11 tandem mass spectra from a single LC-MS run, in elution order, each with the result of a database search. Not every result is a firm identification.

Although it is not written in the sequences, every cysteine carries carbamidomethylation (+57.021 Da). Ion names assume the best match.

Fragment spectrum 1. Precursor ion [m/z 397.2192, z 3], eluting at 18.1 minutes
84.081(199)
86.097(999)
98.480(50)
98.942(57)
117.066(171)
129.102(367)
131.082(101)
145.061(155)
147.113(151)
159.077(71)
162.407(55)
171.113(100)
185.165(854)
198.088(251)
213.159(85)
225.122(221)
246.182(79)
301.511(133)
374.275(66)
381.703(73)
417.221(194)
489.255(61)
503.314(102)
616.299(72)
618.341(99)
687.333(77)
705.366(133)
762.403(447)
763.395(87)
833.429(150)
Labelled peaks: 84.081 (imm. K-NH3); 86.097 (imm. L/I); 117.066 (internal GS-CO); 129.102 (y1-H2O); 131.082 (internal SA-CO); 145.061 (internal GS); 147.113 (y1); 159.077 (internal SA); 171.113 (internal IG); 185.165 (a2); 213.159 (b2); 246.182 (y2); 374.275 (y3); 381.703 (y7++); 417.221 (y8++); 489.255 (y10++); 503.314 (y4); 618.341 (y5); 687.333 (b8); 705.366 (y6); 762.403 (y7); 833.429 (y8)
Possible identities:
1. VIGSAGSDEKVK - 0.99
Chemical formula: C50H88N14O19
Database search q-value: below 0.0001

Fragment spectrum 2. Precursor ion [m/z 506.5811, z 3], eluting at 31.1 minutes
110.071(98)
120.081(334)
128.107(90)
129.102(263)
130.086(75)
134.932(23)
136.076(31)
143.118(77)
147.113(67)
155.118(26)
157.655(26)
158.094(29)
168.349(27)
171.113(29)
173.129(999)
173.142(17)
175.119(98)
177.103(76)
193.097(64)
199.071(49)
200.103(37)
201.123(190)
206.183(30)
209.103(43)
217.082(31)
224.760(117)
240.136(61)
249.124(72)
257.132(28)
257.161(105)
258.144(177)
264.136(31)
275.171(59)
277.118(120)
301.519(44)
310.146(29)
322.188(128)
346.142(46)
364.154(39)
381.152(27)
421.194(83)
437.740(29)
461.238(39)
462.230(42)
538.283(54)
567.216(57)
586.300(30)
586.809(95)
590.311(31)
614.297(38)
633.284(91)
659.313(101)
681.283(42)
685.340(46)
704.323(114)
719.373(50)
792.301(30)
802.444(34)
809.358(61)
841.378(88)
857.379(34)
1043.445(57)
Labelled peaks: 110.071 (imm. H); 120.081 (imm. F); 129.102 (y1-H2O); 130.086 (y1-NH3); 147.113 (y1); 173.129 (a2); 199.071 (internal ES-H2O); 201.123 (b2); 209.103 (internal HA); 217.082 (internal ES); 249.124 (internal FE-CO); 257.161 (y2-H2O); 258.144 (y2-NH3); 275.171 (y2); 277.118 (internal FE); 322.188 (internal IHA); 381.152 (internal HAGD); 421.194 (y8++); 461.238 (y4); 633.284 (y6); 659.313 (y12++); 704.323 (y7); 841.378 (y8)
Possible identities:
1. TVFESIHAGDADQK - 0.99
Chemical formula: C65H100N18O24
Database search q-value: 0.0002

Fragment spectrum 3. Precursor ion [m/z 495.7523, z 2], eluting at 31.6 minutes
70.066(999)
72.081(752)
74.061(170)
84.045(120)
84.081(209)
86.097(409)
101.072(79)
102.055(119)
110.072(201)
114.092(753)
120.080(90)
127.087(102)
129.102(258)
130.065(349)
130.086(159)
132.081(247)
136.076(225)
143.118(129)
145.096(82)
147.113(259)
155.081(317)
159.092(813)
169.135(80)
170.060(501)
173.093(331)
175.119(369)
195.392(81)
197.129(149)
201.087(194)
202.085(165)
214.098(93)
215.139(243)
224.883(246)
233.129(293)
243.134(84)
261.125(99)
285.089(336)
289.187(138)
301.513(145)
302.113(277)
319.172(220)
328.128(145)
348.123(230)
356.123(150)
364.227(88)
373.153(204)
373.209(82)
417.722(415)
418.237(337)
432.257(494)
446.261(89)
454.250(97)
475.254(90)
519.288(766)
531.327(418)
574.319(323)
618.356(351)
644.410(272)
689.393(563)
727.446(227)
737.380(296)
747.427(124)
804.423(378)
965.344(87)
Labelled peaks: 72.081 (imm. V); 74.061 (imm. T); 159.092 (imm. W); 175.119 (y1); 302.113 (b2); 373.153 (b3); 418.237 (y4); 519.288 (y5); 618.356 (y6); 689.393 (y7); 804.423 (y8)
Possible identities:
1. WDAVTGSVR - 0.90
Chemical formula: C43H67N13O14
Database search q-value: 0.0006

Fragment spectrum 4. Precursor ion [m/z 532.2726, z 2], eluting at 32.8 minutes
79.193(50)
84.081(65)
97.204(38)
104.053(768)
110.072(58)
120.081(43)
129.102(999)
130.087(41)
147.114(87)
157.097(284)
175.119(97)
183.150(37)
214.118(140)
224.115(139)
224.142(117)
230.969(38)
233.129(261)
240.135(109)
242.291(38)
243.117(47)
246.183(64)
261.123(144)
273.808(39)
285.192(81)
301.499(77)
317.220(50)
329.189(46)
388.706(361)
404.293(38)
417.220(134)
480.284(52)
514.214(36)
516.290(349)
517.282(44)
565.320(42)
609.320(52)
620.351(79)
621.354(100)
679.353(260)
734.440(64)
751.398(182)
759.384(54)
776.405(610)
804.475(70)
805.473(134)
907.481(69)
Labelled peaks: 104.053 (imm. M); 129.102 (a2); 157.097 (b2); 175.119 (y1); 214.118 (internal VN); 233.129 (internal PY-CO); 261.123 (internal PY); 388.706 (y6++); 417.220 (y3); 516.290 (y4); 679.353 (y5); 759.384 (y6-NH3); 776.405 (y6)
Possible identities:
1. VGMPYVNQR - 0.99
Chemical formula: C46H74N14O13S
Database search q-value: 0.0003

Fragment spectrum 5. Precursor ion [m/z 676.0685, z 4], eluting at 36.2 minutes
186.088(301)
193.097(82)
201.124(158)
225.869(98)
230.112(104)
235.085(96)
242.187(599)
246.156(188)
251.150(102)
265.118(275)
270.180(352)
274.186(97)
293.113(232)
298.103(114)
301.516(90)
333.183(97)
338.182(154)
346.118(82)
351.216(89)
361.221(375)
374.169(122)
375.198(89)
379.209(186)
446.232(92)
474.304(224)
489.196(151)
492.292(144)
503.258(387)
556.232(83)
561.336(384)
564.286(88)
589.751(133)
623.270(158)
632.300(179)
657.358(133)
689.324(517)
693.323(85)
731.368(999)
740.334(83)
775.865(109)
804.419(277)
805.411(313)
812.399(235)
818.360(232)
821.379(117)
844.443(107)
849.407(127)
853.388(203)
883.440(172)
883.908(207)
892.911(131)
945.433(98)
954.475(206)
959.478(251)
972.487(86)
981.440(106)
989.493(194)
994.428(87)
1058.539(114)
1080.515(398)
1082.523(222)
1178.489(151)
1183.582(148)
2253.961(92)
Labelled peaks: 186.088 (internal GGA); 246.156 (y2); 351.216 (a4); 375.198 (y3); 379.209 (b4); 446.232 (y4); 492.292 (b5); 503.258 (y5); 632.300 (y6); 689.324 (y7); 740.334 (b14++); 775.865 (b15++); 818.360 (y8); 849.407 (b16++); 883.908 (b17-H2O++); 892.911 (b17++); 981.440 (y19-H2O++); 1080.515 (b10)
Possible identities:
1. GALHITEQDDERGGAFSVEGEGAEAR - 0.99
Chemical formula: C111H173N35O44
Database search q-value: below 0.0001

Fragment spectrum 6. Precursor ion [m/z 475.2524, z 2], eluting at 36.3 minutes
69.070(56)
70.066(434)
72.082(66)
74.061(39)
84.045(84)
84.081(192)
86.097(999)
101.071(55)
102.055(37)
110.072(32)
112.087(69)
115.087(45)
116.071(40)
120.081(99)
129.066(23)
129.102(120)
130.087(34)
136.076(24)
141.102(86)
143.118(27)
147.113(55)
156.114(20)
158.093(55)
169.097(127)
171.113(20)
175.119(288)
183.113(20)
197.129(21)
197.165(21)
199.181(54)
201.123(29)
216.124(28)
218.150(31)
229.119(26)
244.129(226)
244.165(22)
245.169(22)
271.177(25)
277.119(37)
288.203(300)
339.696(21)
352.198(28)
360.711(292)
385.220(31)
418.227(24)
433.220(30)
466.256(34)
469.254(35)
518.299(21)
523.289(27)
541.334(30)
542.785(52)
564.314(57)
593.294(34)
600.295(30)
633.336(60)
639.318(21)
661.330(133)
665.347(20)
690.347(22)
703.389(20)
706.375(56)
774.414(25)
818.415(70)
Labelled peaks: 70.066 (imm. P); 74.061 (a1); 84.045 (imm. E-H2O); 84.081 (imm. K-NH3); 86.097 (imm. L/I); 102.055 (imm. E); 120.081 (imm. F); 129.066 (y2-H2O); 244.129 (y3); 466.256 (precursor-H2O++); 518.299 (internal KFEI); 593.294 (b5); 633.336 (y6); 706.375 (b6)
Possible identities:
1. TSKFEIPAG - 0.80
2. none of these - 0.20

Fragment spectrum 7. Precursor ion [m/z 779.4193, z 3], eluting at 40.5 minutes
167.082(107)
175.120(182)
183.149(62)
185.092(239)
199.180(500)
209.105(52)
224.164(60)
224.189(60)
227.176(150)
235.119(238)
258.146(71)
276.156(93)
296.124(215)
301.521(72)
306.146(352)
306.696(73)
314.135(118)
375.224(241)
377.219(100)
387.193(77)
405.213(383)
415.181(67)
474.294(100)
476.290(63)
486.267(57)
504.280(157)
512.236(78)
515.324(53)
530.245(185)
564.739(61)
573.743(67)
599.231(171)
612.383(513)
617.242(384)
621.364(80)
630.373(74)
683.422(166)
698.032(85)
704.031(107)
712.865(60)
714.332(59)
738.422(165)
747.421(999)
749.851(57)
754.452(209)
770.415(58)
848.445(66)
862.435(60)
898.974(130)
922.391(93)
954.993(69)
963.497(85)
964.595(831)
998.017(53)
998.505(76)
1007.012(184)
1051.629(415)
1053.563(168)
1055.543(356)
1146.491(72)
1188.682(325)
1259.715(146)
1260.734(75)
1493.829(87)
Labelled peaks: 167.082 (internal PS-H2O); 175.120 (y1); 185.092 (internal PS); 199.180 (a2); 209.105 (internal HA); 227.176 (b2); 235.119 (internal PH); 296.124 (internal PSE-H2O); 306.696 (y6++); 314.135 (internal PSE); 415.181 (internal PSET); 474.294 (y10-NH3++); 515.324 (y5); 530.245 (internal PHAHS); 612.383 (y6); 617.242 (internal PSETSD); 621.364 (y13-H2O++); 630.373 (y13++); 683.422 (y7); 704.031 (y21+++); 738.422 (y15-H2O++); 747.421 (y15++); 754.452 (y8); 848.445 (y17++); 898.974 (y18++); 954.993 (y19-NH3++); 963.497 (y19++); 964.595 (y10); 998.017 (y20-H2O++); 998.505 (y20-NH3++); 1007.012 (y20++); 1051.629 (y11); 1055.543 (y21++); 1188.682 (y12); 1259.715 (y13); 1493.829 (y15)
Possible identities:
1. ILPSETSDPHAHSPLAAPGVALR - 0.99
Chemical formula: C103H166N30O32
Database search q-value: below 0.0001

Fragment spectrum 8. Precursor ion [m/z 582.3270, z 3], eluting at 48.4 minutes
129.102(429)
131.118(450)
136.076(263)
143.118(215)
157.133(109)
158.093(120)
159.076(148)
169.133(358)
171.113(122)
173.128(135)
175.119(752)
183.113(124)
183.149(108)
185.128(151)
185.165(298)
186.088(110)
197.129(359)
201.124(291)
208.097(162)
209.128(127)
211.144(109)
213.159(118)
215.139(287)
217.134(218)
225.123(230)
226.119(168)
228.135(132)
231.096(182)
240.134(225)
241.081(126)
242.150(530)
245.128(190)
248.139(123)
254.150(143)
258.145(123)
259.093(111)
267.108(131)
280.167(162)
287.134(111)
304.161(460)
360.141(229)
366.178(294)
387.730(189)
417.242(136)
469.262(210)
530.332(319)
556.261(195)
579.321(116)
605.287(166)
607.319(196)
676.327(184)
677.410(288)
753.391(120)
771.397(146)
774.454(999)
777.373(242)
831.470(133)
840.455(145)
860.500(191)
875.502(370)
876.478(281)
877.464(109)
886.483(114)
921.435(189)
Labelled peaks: 158.093 (y1-NH3); 175.119 (y1); 209.128 (y3++); 240.134 (b2-H2O); 258.145 (b2); 287.134 (y2-NH3); 304.161 (y2); 387.730 (y6++); 417.242 (y3); 530.332 (y4); 753.391 (b8-H2O); 771.397 (b8); 774.454 (y6); 875.502 (y7)
Possible identities:
1. EKGVTGQAVTPFLLER - 0.99
Chemical formula: C78H129N21O24
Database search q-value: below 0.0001

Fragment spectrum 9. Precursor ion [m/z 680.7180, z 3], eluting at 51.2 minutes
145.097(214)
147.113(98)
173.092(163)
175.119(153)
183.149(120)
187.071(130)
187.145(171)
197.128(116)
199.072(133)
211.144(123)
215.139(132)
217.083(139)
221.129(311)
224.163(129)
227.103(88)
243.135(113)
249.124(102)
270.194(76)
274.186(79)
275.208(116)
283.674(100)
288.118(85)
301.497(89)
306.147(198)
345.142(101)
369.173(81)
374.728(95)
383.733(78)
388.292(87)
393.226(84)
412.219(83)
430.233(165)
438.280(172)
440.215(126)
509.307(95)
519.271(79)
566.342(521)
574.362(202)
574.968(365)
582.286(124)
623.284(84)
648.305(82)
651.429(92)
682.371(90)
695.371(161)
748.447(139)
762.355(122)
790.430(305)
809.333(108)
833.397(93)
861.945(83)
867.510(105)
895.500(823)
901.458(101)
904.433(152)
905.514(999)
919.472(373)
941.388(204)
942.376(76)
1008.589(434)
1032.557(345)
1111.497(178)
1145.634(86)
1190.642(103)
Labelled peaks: 147.113 (y1); 175.119 (b3-H2O++); 270.194 (b2); 275.208 (y2); 283.674 (b5++); 374.728 (b7-H2O++); 383.733 (b7++); 388.292 (y3); 438.280 (b4); 566.342 (b5); 574.362 (y5); 748.447 (b7-H2O); 790.430 (y7); 867.510 (a8); 895.500 (b8); 901.458 (y8-H2O); 919.472 (y8); 1008.589 (b9); 1032.557 (y9); 1145.634 (y10)
Possible identities:
1. RLPAQISEILESEGEIKK - 0.99
Chemical formula: C89H154N24O30
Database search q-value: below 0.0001

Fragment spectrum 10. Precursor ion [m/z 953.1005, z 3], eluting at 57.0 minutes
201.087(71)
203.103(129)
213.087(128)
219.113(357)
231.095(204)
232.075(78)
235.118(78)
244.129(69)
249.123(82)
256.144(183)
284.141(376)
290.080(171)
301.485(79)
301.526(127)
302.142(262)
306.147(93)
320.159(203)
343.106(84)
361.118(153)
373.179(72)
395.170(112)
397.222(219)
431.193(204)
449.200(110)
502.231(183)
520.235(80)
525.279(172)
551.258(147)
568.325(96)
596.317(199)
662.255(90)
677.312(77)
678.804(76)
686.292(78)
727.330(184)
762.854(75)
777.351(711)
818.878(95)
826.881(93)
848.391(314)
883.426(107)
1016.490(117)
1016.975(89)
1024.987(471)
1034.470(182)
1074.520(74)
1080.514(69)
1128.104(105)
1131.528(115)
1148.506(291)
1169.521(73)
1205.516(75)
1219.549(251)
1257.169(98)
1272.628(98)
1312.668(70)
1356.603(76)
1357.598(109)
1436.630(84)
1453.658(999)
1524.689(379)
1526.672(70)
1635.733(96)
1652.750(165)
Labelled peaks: 201.087 (internal EA); 203.103 (internal TE-CO); 213.087 (internal TE-H2O); 219.113 (b2); 231.095 (internal TE); 232.075 (internal AC); 235.118 (internal PH); 249.123 (internal FT); 256.144 (internal PW-CO); 284.141 (internal PW); 290.080 (internal CE); 320.159 (b3); 343.106 (internal EAC-H2O); 361.118 (internal EAC); 397.222 (internal PWL); 431.193 (b4-H2O); 449.200 (b4); 502.231 (b5-H2O); 520.235 (b5); 525.279 (internal PWLQ); 551.258 (y4); 596.317 (internal PWLQA); 662.255 (b6-H2O); 677.312 (internal PHANWA); 678.804 (y11++); 727.330 (y12++); 762.854 (y13++); 777.351 (y6); 826.881 (y14++); 848.391 (y7); 883.426 (y15++); 1016.490 (y17-NH3++); 1024.987 (y17++); 1034.470 (y8); 1080.514 (y18-H2O++); 1148.506 (y9); 1169.521 (y19++); 1205.516 (b10); 1219.549 (y10); 1356.603 (y11); 1357.598 (y11 13C); 1436.630 (y12-NH3); 1453.658 (y12); 1524.689 (y13); 1635.733 (y14-NH3); 1652.750 (y14)
Possible identities:
1. AFTEACEPWLQAPHANWAPENFDR - 0.99
Chemical formula: C129H177N35O38S
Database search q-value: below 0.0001

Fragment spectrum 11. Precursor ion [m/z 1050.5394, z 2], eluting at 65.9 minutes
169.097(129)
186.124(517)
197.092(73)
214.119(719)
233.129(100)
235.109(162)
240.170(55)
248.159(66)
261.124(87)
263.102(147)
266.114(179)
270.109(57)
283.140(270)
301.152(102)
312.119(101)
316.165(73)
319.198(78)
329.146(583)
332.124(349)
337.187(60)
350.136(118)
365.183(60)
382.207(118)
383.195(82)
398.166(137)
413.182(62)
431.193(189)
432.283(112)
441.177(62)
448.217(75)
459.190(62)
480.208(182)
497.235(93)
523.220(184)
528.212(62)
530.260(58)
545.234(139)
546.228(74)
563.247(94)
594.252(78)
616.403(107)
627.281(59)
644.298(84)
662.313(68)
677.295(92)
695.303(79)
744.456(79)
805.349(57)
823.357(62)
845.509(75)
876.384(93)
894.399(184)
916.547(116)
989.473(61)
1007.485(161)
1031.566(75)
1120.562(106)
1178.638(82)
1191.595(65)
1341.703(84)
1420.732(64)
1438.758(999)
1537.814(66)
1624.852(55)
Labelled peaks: 186.124 (a2); 197.092 (b2-NH3); 214.119 (b2); 233.129 (internal PY-CO); 235.109 (internal FS); 248.159 (y2); 261.124 (internal PY); 263.102 (internal DF); 301.152 (a3); 312.119 (b3-NH3); 319.198 (y3); 329.146 (b3); 332.124 (internal DFS-H2O); 350.136 (internal DFS); 432.283 (y4); 459.190 (b4-NH3); 523.220 (internal PYFD); 545.234 (b5-H2O); 546.228 (b5-NH3); 563.247 (b5); 594.252 (internal PYFDA); 616.403 (y6); 644.298 (b6-H2O); 662.313 (b6); 695.303 (internal PYFDAT); 744.456 (y7); 845.509 (y8); 916.547 (y9); 1031.566 (y10); 1178.638 (y11); 1341.703 (y12); 1420.732 (y13-H2O); 1438.758 (y13); 1537.814 (y14); 1624.852 (y15)
Possible identities:
1. NVDFSVPYFDATQALLATK - 0.99
Chemical formula: C97H146N22O30
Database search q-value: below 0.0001

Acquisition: The biological source of the sample is Streptomyces peucetius subsp. caesius. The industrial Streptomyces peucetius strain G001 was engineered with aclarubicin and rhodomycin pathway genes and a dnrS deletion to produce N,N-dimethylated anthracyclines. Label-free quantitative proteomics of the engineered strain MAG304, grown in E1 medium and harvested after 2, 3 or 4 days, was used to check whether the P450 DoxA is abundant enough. Protease: trypsin. Fragmentation: HCD; instrument: Q Exactive HF.